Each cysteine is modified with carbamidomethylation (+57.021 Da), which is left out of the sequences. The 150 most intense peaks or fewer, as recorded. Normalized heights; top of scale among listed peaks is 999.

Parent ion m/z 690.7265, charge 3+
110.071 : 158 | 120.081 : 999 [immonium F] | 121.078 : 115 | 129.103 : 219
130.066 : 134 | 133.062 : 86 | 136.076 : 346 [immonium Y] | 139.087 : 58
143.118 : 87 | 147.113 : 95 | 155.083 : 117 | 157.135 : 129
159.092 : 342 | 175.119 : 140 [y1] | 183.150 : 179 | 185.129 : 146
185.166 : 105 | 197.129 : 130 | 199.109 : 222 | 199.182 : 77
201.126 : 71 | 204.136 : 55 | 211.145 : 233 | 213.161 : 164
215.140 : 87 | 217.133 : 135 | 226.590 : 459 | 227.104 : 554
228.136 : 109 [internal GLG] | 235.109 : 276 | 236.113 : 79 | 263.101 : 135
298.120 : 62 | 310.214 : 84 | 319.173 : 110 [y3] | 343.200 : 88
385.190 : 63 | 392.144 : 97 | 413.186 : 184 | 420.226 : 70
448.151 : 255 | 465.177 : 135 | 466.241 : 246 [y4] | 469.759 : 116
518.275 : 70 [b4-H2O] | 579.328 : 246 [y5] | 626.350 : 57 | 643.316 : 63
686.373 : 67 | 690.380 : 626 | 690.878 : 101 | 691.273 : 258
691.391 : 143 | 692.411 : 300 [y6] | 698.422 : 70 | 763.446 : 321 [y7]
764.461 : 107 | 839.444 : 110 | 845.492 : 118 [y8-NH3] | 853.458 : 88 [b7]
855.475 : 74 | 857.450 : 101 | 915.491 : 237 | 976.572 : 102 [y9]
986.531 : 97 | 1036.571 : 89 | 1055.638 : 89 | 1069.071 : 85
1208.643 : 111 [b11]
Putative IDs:
- KFYPLFGLGANVALIFSGR, firm
Modifications: none; Elemental formula: C101H152N24O23; Explained intensity: 29%; Observed mass: 2069.158 Da

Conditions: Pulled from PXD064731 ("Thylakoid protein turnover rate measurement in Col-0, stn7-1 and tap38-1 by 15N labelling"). This one is from Arabidopsis thaliana. Recorded for this sample: strain: Col-0; genotype: wild type; treatment: 15N metabolic labelling. Proteins were subjected to digestion with trypsin. MS2 spectra: HCD, acquired on Orbitrap Exploris 240.